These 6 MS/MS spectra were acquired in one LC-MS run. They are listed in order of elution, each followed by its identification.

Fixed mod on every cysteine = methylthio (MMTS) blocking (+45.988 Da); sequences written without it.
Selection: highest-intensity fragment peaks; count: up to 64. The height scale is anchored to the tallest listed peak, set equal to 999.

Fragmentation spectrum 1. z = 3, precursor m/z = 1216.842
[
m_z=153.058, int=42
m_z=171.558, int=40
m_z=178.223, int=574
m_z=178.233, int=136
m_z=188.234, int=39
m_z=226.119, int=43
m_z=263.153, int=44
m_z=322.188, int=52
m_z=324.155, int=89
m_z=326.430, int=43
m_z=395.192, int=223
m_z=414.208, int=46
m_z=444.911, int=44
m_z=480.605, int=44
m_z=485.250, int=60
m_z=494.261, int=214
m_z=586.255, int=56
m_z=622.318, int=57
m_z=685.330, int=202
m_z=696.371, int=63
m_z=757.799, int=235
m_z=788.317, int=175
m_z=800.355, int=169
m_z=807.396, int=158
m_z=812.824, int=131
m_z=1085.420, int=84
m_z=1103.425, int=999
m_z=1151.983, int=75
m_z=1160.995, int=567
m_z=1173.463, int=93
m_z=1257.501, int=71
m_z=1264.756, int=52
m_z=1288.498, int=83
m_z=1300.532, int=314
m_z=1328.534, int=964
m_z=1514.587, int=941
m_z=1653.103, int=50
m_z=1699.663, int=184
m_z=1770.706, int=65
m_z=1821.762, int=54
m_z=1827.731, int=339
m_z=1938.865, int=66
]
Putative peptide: ARADGDSDAEDPGAPPEAVGAGQPEDEEDDAEYFR (90%)
Theoretical neutral mass: 3647.5044 Da
From protein: Suppressor of SWI4 1 homolog (Ppan, Q91YU8)
Protein positions: 356-390
Peak identities:
[
m_z=153.058, int=42, annotation=n/a
m_z=171.558, int=40, annotation=n/a
m_z=178.223, int=574, annotation=n/a
m_z=178.233, int=136, annotation=n/a
m_z=188.234, int=39, annotation=n/a
m_z=226.119, int=43, annotation=int. QP
m_z=263.153, int=44, annotation=n/a
m_z=322.188, int=52, annotation=y2
m_z=324.155, int=89, annotation=int. PPE
m_z=326.430, int=43, annotation=n/a
m_z=395.192, int=223, annotation=int. APPE
m_z=414.208, int=46, annotation=b4
m_z=444.911, int=44, annotation=n/a
m_z=480.605, int=44, annotation=n/a
m_z=485.250, int=60, annotation=y3
m_z=494.261, int=214, annotation=int. PPEAV
m_z=586.255, int=56, annotation=b6
m_z=622.318, int=57, annotation=n/a
m_z=685.330, int=202, annotation=y5
m_z=696.371, int=63, annotation=n/a
m_z=757.799, int=235, annotation=y12(2+)
m_z=788.317, int=175, annotation=b8
m_z=800.355, int=169, annotation=y6
m_z=807.396, int=158, annotation=n/a
m_z=812.824, int=131, annotation=y13-H2O(2+)
m_z=1085.420, int=84, annotation=b11-H2O
m_z=1103.425, int=999, annotation=b11
m_z=1151.983, int=75, annotation=y21-H2O(2+)
m_z=1160.995, int=567, annotation=y21(2+)
m_z=1173.463, int=93, annotation=y9
m_z=1257.501, int=71, annotation=b13
m_z=1264.756, int=52, annotation=n/a
m_z=1288.498, int=83, annotation=y10
m_z=1300.532, int=314, annotation=a14
m_z=1328.534, int=964, annotation=b14
m_z=1514.587, int=941, annotation=y12
m_z=1653.103, int=50, annotation=n/a
m_z=1699.663, int=184, annotation=y14
m_z=1770.706, int=65, annotation=y15
m_z=1821.762, int=54, annotation=n/a
m_z=1827.731, int=339, annotation=y16
m_z=1938.865, int=66, annotation=n/a
]

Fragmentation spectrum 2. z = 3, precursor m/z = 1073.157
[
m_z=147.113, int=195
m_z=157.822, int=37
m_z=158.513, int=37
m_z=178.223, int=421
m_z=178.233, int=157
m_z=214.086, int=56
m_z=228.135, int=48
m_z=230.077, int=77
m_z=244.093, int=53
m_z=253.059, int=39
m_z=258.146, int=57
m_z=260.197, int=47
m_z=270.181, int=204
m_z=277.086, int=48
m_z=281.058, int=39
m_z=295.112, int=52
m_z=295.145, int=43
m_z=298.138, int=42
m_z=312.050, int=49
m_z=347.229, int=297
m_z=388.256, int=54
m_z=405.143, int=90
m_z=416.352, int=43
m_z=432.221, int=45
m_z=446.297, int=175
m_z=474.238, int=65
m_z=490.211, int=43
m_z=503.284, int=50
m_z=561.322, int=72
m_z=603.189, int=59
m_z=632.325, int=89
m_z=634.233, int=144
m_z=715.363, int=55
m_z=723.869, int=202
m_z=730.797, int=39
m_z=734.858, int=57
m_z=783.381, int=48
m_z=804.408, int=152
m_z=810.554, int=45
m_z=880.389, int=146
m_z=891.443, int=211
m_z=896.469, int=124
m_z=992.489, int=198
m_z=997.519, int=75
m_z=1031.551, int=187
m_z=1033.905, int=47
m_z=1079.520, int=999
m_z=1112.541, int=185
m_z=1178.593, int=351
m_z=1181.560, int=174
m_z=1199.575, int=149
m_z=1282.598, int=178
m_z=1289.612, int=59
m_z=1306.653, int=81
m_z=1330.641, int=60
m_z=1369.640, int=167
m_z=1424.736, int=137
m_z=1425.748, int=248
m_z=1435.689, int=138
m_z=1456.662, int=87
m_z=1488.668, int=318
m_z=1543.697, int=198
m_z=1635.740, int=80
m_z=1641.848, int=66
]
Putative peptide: GVIMSAHSLTDSSSDFM[+15.9949]EQVSTSNEDVSLK (99%)
Theoretical neutral mass: 3216.4439 Da
From protein: Probable helicase senataxin (Setx, A2AKX3)
Protein positions: 736-765
Peak identities:
[
m_z=147.113, int=195, annotation=y1
m_z=157.822, int=37, annotation=n/a
m_z=158.513, int=37, annotation=n/a
m_z=178.223, int=421, annotation=n/a
m_z=178.233, int=157, annotation=n/a
m_z=214.086, int=56, annotation=n/a
m_z=228.135, int=48, annotation=int. QV
m_z=230.077, int=77, annotation=n/a
m_z=244.093, int=53, annotation=int. NE
m_z=253.059, int=39, annotation=n/a
m_z=258.146, int=57, annotation=n/a
m_z=260.197, int=47, annotation=y2
m_z=270.181, int=204, annotation=b3
m_z=277.086, int=48, annotation=int. M[+15.9949]E
m_z=281.058, int=39, annotation=n/a
m_z=295.112, int=52, annotation=int. FM[+15.9949]
m_z=295.145, int=43, annotation=n/a
m_z=298.138, int=42, annotation=n/a
m_z=312.050, int=49, annotation=n/a
m_z=347.229, int=297, annotation=y3
m_z=388.256, int=54, annotation=n/a
m_z=405.143, int=90, annotation=int. M[+15.9949]EQ
m_z=416.352, int=43, annotation=n/a
m_z=432.221, int=45, annotation=n/a
m_z=446.297, int=175, annotation=y4
m_z=474.238, int=65, annotation=n/a
m_z=490.211, int=43, annotation=n/a
m_z=503.284, int=50, annotation=n/a
m_z=561.322, int=72, annotation=y5
m_z=603.189, int=59, annotation=n/a
m_z=632.325, int=89, annotation=n/a
m_z=634.233, int=144, annotation=n/a
m_z=715.363, int=55, annotation=n/a
m_z=723.869, int=202, annotation=n/a
m_z=730.797, int=39, annotation=n/a
m_z=734.858, int=57, annotation=n/a
m_z=783.381, int=48, annotation=b8
m_z=804.408, int=152, annotation=y7
m_z=810.554, int=45, annotation=n/a
m_z=880.389, int=146, annotation=n/a
m_z=891.443, int=211, annotation=y8
m_z=896.469, int=124, annotation=b9
m_z=992.489, int=198, annotation=y9
m_z=997.519, int=75, annotation=b10
m_z=1031.551, int=187, annotation=n/a
m_z=1033.905, int=47, annotation=n/a
m_z=1079.520, int=999, annotation=y10
m_z=1112.541, int=185, annotation=b11
m_z=1178.593, int=351, annotation=y11
m_z=1181.560, int=174, annotation=b12-H2O
m_z=1199.575, int=149, annotation=b12
m_z=1282.598, int=178, annotation=n/a
m_z=1289.612, int=59, annotation=y12-NH3
m_z=1306.653, int=81, annotation=y12
m_z=1330.641, int=60, annotation=n/a
m_z=1369.640, int=167, annotation=n/a
m_z=1424.736, int=137, annotation=n/a
m_z=1425.748, int=248, annotation=n/a
m_z=1435.689, int=138, annotation=y13
m_z=1456.662, int=87, annotation=n/a
m_z=1488.668, int=318, annotation=b15
m_z=1543.697, int=198, annotation=n/a
m_z=1635.740, int=80, annotation=b16
m_z=1641.848, int=66, annotation=n/a
]

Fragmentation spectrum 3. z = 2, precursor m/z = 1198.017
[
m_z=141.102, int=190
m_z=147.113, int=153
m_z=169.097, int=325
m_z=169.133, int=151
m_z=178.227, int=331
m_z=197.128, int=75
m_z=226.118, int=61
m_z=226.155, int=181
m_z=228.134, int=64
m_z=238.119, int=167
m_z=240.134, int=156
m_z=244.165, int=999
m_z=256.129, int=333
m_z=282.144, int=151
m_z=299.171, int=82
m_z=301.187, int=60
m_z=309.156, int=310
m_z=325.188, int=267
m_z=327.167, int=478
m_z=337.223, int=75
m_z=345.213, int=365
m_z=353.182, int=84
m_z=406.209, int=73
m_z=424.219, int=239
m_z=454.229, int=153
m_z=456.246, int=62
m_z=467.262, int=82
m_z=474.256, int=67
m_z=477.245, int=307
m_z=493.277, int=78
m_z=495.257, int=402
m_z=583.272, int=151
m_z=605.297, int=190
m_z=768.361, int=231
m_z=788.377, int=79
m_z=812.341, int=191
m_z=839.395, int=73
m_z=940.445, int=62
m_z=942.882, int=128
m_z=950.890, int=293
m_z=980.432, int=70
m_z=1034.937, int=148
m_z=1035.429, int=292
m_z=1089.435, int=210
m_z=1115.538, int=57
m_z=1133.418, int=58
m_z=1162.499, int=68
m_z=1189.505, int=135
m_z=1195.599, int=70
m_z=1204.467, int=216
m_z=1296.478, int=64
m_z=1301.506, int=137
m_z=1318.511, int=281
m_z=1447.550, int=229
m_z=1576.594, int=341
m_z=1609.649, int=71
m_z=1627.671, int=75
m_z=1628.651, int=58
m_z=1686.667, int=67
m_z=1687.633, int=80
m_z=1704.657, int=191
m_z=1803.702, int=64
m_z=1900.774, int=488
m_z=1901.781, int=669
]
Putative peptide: APGTPAPVQEENDCTAYMETPK (99%)
Theoretical neutral mass: 2394.0178 Da
From protein: Proliferation marker protein Ki-67 (Mki67, E9PVX6)
Protein positions: 1397-1418
Peak identities:
[
m_z=141.102, int=190, annotation=a2
m_z=147.113, int=153, annotation=y1
m_z=169.097, int=325, annotation=b2
m_z=169.133, int=151, annotation=int. PV-CO
m_z=178.227, int=331, annotation=n/a
m_z=197.128, int=75, annotation=int. PV
m_z=226.118, int=61, annotation=b3
m_z=226.155, int=181, annotation=y2-H2O
m_z=228.134, int=64, annotation=int. VQ
m_z=238.119, int=167, annotation=int. PGT-H2O
m_z=240.134, int=156, annotation=n/a
m_z=244.165, int=999, annotation=y2
m_z=256.129, int=333, annotation=int. PGT
m_z=282.144, int=151, annotation=n/a
m_z=299.171, int=82, annotation=a4
m_z=301.187, int=60, annotation=n/a
m_z=309.156, int=310, annotation=b4-H2O
m_z=325.188, int=267, annotation=int. PVQ
m_z=327.167, int=478, annotation=b4
m_z=337.223, int=75, annotation=n/a
m_z=345.213, int=365, annotation=y3
m_z=353.182, int=84, annotation=int. PGTP
m_z=406.209, int=73, annotation=b5-H2O
m_z=424.219, int=239, annotation=b5
m_z=454.229, int=153, annotation=int. PVQE
m_z=456.246, int=62, annotation=y4-H2O
m_z=467.262, int=82, annotation=a6
m_z=474.256, int=67, annotation=y4
m_z=477.245, int=307, annotation=b6-H2O
m_z=493.277, int=78, annotation=int. PAPVQ
m_z=495.257, int=402, annotation=b6
m_z=583.272, int=151, annotation=int. PVQEE
m_z=605.297, int=190, annotation=y5
m_z=768.361, int=231, annotation=y6
m_z=788.377, int=79, annotation=n/a
m_z=812.341, int=191, annotation=n/a
m_z=839.395, int=73, annotation=y7
m_z=940.445, int=62, annotation=y8
m_z=942.882, int=128, annotation=n/a
m_z=950.890, int=293, annotation=y16(2+)
m_z=980.432, int=70, annotation=n/a
m_z=1034.937, int=148, annotation=y18(2+)
m_z=1035.429, int=292, annotation=n/a
m_z=1089.435, int=210, annotation=y9
m_z=1115.538, int=57, annotation=n/a
m_z=1133.418, int=58, annotation=n/a
m_z=1162.499, int=68, annotation=y21(2+)
m_z=1189.505, int=135, annotation=precursor-NH3(2+)
m_z=1195.599, int=70, annotation=n/a
m_z=1204.467, int=216, annotation=y10
m_z=1296.478, int=64, annotation=n/a
m_z=1301.506, int=137, annotation=n/a
m_z=1318.511, int=281, annotation=y11
m_z=1447.550, int=229, annotation=y12
m_z=1576.594, int=341, annotation=y13
m_z=1609.649, int=71, annotation=b16-H2O
m_z=1627.671, int=75, annotation=b16
m_z=1628.651, int=58, annotation=n/a
m_z=1686.667, int=67, annotation=n/a
m_z=1687.633, int=80, annotation=y14-NH3
m_z=1704.657, int=191, annotation=y14
m_z=1803.702, int=64, annotation=n/a
m_z=1900.774, int=488, annotation=y16
m_z=1901.781, int=669, annotation=y16 M+1
]

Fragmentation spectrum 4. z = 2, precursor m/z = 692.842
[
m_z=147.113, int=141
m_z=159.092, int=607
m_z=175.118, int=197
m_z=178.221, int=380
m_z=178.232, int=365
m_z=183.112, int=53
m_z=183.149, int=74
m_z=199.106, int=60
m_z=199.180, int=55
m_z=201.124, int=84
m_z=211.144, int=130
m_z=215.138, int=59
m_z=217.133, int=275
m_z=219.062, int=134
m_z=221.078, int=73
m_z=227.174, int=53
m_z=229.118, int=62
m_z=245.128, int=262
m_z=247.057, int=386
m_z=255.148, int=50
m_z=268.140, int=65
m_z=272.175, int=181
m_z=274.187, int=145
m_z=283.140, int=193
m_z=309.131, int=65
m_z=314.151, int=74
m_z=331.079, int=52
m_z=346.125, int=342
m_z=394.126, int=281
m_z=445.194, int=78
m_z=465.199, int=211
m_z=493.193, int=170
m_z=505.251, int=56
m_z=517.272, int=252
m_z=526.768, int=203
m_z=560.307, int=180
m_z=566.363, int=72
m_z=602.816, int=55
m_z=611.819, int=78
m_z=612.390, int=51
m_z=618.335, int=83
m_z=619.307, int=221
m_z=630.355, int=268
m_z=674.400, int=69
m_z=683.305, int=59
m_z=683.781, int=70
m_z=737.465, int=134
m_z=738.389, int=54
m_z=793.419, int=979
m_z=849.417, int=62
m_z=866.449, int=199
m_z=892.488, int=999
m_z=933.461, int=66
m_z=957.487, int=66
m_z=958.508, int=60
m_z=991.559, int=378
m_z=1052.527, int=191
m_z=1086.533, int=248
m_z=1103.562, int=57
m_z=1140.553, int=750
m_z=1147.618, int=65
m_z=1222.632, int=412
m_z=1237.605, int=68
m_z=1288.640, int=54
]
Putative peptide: FPCVVYINEVR (99%)
Theoretical neutral mass: 1383.6679 Da
From protein: Protein virilizer homolog (Virma, A2AIV2)
Protein positions: 31-41
Peak identities:
[
m_z=147.113, int=141, annotation=n/a
m_z=159.092, int=607, annotation=n/a
m_z=175.118, int=197, annotation=y1
m_z=178.221, int=380, annotation=n/a
m_z=178.232, int=365, annotation=n/a
m_z=183.112, int=53, annotation=n/a
m_z=183.149, int=74, annotation=n/a
m_z=199.106, int=60, annotation=n/a
m_z=199.180, int=55, annotation=n/a
m_z=201.124, int=84, annotation=int. EV-CO
m_z=211.144, int=130, annotation=n/a
m_z=215.138, int=59, annotation=n/a
m_z=217.133, int=275, annotation=a2
m_z=219.062, int=134, annotation=int. PC-CO
m_z=221.078, int=73, annotation=n/a
m_z=227.174, int=53, annotation=n/a
m_z=229.118, int=62, annotation=int. EV
m_z=245.128, int=262, annotation=b2
m_z=247.057, int=386, annotation=int. PC
m_z=255.148, int=50, annotation=n/a
m_z=268.140, int=65, annotation=n/a
m_z=272.175, int=181, annotation=n/a
m_z=274.187, int=145, annotation=y2
m_z=283.140, int=193, annotation=n/a
m_z=309.131, int=65, annotation=n/a
m_z=314.151, int=74, annotation=n/a
m_z=331.079, int=52, annotation=n/a
m_z=346.125, int=342, annotation=int. PCV
m_z=394.126, int=281, annotation=b3
m_z=445.194, int=78, annotation=int. PCVV
m_z=465.199, int=211, annotation=a4
m_z=493.193, int=170, annotation=b4
m_z=505.251, int=56, annotation=n/a
m_z=517.272, int=252, annotation=y4
m_z=526.768, int=203, annotation=n/a
m_z=560.307, int=180, annotation=n/a
m_z=566.363, int=72, annotation=n/a
m_z=602.816, int=55, annotation=n/a
m_z=611.819, int=78, annotation=n/a
m_z=612.390, int=51, annotation=n/a
m_z=618.335, int=83, annotation=n/a
m_z=619.307, int=221, annotation=y10(2+)
m_z=630.355, int=268, annotation=y5
m_z=674.400, int=69, annotation=n/a
m_z=683.305, int=59, annotation=n/a
m_z=683.781, int=70, annotation=n/a
m_z=737.465, int=134, annotation=n/a
m_z=738.389, int=54, annotation=n/a
m_z=793.419, int=979, annotation=y6
m_z=849.417, int=62, annotation=n/a
m_z=866.449, int=199, annotation=n/a
m_z=892.488, int=999, annotation=y7
m_z=933.461, int=66, annotation=n/a
m_z=957.487, int=66, annotation=n/a
m_z=958.508, int=60, annotation=n/a
m_z=991.559, int=378, annotation=y8
m_z=1052.527, int=191, annotation=n/a
m_z=1086.533, int=248, annotation=n/a
m_z=1103.562, int=57, annotation=n/a
m_z=1140.553, int=750, annotation=y9
m_z=1147.618, int=65, annotation=n/a
m_z=1222.632, int=412, annotation=n/a
m_z=1237.605, int=68, annotation=y10
m_z=1288.640, int=54, annotation=n/a
]

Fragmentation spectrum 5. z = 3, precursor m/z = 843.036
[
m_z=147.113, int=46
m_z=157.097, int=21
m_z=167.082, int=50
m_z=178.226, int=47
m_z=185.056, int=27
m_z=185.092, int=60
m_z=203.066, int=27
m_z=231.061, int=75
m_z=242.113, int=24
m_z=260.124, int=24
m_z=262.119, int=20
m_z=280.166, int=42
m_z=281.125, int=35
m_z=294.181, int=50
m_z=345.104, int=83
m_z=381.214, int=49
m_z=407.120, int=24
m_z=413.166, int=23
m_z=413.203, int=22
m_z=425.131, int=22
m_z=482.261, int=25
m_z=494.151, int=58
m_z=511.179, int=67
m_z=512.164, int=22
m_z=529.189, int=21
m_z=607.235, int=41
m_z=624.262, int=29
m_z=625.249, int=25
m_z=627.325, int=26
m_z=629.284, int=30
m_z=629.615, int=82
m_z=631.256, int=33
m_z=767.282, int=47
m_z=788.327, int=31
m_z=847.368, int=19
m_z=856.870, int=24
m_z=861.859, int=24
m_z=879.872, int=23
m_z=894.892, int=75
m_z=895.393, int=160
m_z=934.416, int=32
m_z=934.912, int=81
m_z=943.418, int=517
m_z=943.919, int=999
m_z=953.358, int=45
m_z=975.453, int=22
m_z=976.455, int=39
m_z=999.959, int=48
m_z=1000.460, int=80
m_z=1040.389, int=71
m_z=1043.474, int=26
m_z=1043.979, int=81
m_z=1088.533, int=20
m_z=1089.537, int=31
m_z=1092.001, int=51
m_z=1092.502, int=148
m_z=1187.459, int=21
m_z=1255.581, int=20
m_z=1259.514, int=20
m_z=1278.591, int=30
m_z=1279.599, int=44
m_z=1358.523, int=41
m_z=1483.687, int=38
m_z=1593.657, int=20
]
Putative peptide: DDNPSLPPFERPEAEAMCTSFK (99%)
Theoretical neutral mass: 2526.0865 Da
From protein: Albumin (Alb, P07724)
Protein positions: 131-152
Peak identities:
[
m_z=147.113, int=46, annotation=y1
m_z=157.097, int=21, annotation=n/a
m_z=167.082, int=50, annotation=n/a
m_z=178.226, int=47, annotation=n/a
m_z=185.056, int=27, annotation=n/a
m_z=185.092, int=60, annotation=n/a
m_z=203.066, int=27, annotation=a2
m_z=231.061, int=75, annotation=b2
m_z=242.113, int=24, annotation=n/a
m_z=260.124, int=24, annotation=n/a
m_z=262.119, int=20, annotation=n/a
m_z=280.166, int=42, annotation=n/a
m_z=281.125, int=35, annotation=n/a
m_z=294.181, int=50, annotation=y2
m_z=345.104, int=83, annotation=b3
m_z=381.214, int=49, annotation=y3
m_z=407.120, int=24, annotation=n/a
m_z=413.166, int=23, annotation=n/a
m_z=413.203, int=22, annotation=n/a
m_z=425.131, int=22, annotation=b4-NH3
m_z=482.261, int=25, annotation=y4
m_z=494.151, int=58, annotation=n/a
m_z=511.179, int=67, annotation=b5-H2O
m_z=512.164, int=22, annotation=b5-NH3
m_z=529.189, int=21, annotation=b5
m_z=607.235, int=41, annotation=n/a
m_z=624.262, int=29, annotation=b6-H2O
m_z=625.249, int=25, annotation=b6-NH3
m_z=627.325, int=26, annotation=int. PPFER
m_z=629.284, int=30, annotation=n/a
m_z=629.615, int=82, annotation=n/a
m_z=631.256, int=33, annotation=y5
m_z=767.282, int=47, annotation=n/a
m_z=788.327, int=31, annotation=n/a
m_z=847.368, int=19, annotation=n/a
m_z=856.870, int=24, annotation=n/a
m_z=861.859, int=24, annotation=n/a
m_z=879.872, int=23, annotation=n/a
m_z=894.892, int=75, annotation=y15(2+)
m_z=895.393, int=160, annotation=y15(2+) M+1
m_z=934.416, int=32, annotation=y16-H2O(2+)
m_z=934.912, int=81, annotation=y16-NH3(2+)
m_z=943.418, int=517, annotation=y16(2+)
m_z=943.919, int=999, annotation=y16(2+) M+1
m_z=953.358, int=45, annotation=n/a
m_z=975.453, int=22, annotation=n/a
m_z=976.455, int=39, annotation=n/a
m_z=999.959, int=48, annotation=y17(2+)
m_z=1000.460, int=80, annotation=y17(2+) M+1
m_z=1040.389, int=71, annotation=n/a
m_z=1043.474, int=26, annotation=y18(2+)
m_z=1043.979, int=81, annotation=n/a
m_z=1088.533, int=20, annotation=n/a
m_z=1089.537, int=31, annotation=n/a
m_z=1092.001, int=51, annotation=y19(2+)
m_z=1092.502, int=148, annotation=n/a
m_z=1187.459, int=21, annotation=n/a
m_z=1255.581, int=20, annotation=n/a
m_z=1259.514, int=20, annotation=y11
m_z=1278.591, int=30, annotation=n/a
m_z=1279.599, int=44, annotation=n/a
m_z=1358.523, int=41, annotation=n/a
m_z=1483.687, int=38, annotation=n/a
m_z=1593.657, int=20, annotation=n/a
]

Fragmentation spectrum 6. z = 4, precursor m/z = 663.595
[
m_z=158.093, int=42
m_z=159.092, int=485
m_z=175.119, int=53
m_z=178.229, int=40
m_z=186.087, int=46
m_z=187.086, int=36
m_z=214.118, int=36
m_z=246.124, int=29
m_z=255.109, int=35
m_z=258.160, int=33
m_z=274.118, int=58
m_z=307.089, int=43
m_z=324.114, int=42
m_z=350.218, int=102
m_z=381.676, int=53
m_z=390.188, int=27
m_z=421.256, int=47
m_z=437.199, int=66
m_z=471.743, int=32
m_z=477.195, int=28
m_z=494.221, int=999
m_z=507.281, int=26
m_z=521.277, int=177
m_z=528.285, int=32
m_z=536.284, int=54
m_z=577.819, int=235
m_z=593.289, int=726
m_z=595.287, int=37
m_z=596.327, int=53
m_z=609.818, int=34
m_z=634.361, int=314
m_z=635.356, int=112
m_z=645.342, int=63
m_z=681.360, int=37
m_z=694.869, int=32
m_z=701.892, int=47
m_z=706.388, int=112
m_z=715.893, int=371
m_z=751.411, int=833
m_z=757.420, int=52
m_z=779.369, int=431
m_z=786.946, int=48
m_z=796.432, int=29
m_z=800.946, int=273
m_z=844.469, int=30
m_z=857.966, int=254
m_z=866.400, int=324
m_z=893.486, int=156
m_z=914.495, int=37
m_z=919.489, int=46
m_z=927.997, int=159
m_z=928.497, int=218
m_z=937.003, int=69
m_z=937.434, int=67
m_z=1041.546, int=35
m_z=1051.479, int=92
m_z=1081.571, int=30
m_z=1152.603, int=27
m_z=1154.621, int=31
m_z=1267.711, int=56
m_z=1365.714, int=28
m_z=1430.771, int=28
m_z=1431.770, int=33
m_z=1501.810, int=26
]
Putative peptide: VLHADVAPTHILYAVNASWVGLCR (99%)
Theoretical neutral mass: 2650.3512 Da
From protein: Polynucleotide 5'-hydroxyl-kinase NOL9 (Nol9, Q3TZX8)
Protein positions: 576-599
Peak identities:
[
m_z=158.093, int=42, annotation=y1-NH3
m_z=159.092, int=485, annotation=imm W
m_z=175.119, int=53, annotation=y1
m_z=178.229, int=40, annotation=n/a
m_z=186.087, int=46, annotation=int. NA
m_z=187.086, int=36, annotation=n/a
m_z=214.118, int=36, annotation=int. VN
m_z=246.124, int=29, annotation=int. SW-CO
m_z=255.109, int=35, annotation=n/a
m_z=258.160, int=33, annotation=n/a
m_z=274.118, int=58, annotation=int. SW
m_z=307.089, int=43, annotation=y2-NH3
m_z=324.114, int=42, annotation=y2
m_z=350.218, int=102, annotation=b3
m_z=381.676, int=53, annotation=y6-NH3(2+)
m_z=390.188, int=27, annotation=y6(2+)
m_z=421.256, int=47, annotation=b4
m_z=437.199, int=66, annotation=y3
m_z=471.743, int=32, annotation=n/a
m_z=477.195, int=28, annotation=y4-NH3
m_z=494.221, int=999, annotation=y4
m_z=507.281, int=26, annotation=n/a
m_z=521.277, int=177, annotation=b10(2+)
m_z=528.285, int=32, annotation=n/a
m_z=536.284, int=54, annotation=b5
m_z=577.819, int=235, annotation=b11(2+)
m_z=593.289, int=726, annotation=y5
m_z=595.287, int=37, annotation=n/a
m_z=596.327, int=53, annotation=n/a
m_z=609.818, int=34, annotation=n/a
m_z=634.361, int=314, annotation=b12(2+)
m_z=635.356, int=112, annotation=b6
m_z=645.342, int=63, annotation=n/a
m_z=681.360, int=37, annotation=n/a
m_z=694.869, int=32, annotation=n/a
m_z=701.892, int=47, annotation=n/a
m_z=706.388, int=112, annotation=b7
m_z=715.893, int=371, annotation=b13(2+)
m_z=751.411, int=833, annotation=b14(2+)
m_z=757.420, int=52, annotation=n/a
m_z=779.369, int=431, annotation=y6
m_z=786.946, int=48, annotation=n/a
m_z=796.432, int=29, annotation=n/a
m_z=800.946, int=273, annotation=b15(2+)
m_z=844.469, int=30, annotation=n/a
m_z=857.966, int=254, annotation=b16(2+)
m_z=866.400, int=324, annotation=y7
m_z=893.486, int=156, annotation=b17(2+)
m_z=914.495, int=37, annotation=n/a
m_z=919.489, int=46, annotation=n/a
m_z=927.997, int=159, annotation=b18-H2O(2+)
m_z=928.497, int=218, annotation=b18-NH3(2+)
m_z=937.003, int=69, annotation=b18(2+)
m_z=937.434, int=67, annotation=y8
m_z=1041.546, int=35, annotation=b10
m_z=1051.479, int=92, annotation=y9
m_z=1081.571, int=30, annotation=n/a
m_z=1152.603, int=27, annotation=n/a
m_z=1154.621, int=31, annotation=b11
m_z=1267.711, int=56, annotation=b12
m_z=1365.714, int=28, annotation=n/a
m_z=1430.771, int=28, annotation=b13
m_z=1431.770, int=33, annotation=b13 M+1
m_z=1501.810, int=26, annotation=b14
]

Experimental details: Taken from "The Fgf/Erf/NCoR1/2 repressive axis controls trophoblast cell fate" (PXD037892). Taxon: Mus musculus. Conditions of this sample: strain: TSGFP trophoblast stem cell line; material: trophoblast stem cells; genotype: Tbl1x-3xFlag overexpression; treatment: PD0325901; dose: 3 µM; extract: anti-FLAG co-immunoprecipitation of nuclear extract, on-bead digest; method: Orbitrap Fusion Lumos. Enzyme: trypsin. For these spectra the fragmentation method was HCD.